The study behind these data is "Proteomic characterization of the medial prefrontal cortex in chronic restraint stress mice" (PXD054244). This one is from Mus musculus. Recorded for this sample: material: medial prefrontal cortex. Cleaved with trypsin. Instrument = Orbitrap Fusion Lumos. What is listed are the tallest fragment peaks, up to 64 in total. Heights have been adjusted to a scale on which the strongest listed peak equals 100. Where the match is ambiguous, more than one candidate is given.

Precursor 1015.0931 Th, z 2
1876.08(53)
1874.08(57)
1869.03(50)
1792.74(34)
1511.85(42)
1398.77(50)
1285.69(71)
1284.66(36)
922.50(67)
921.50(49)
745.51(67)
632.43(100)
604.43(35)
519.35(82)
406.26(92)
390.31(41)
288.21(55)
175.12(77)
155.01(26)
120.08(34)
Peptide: (tmtpro)-TLLLYTVPAVQGFFR [0.90]
Modified residues: a TMTpro tag on the N-terminus; Chemical formula: C92[13C]7H154N20[15N]2O23; Share of listed intensity explained: 51%; Bond coverage: 6 of 14
Fragment ions:
mz,ion
120.08,immonium F
175.12,y(1)
406.26,b(1)
519.35,b(2)
604.43,a(3)
632.43,b(3)
745.51,b(4)
921.50,y(8)
1284.66,y(11)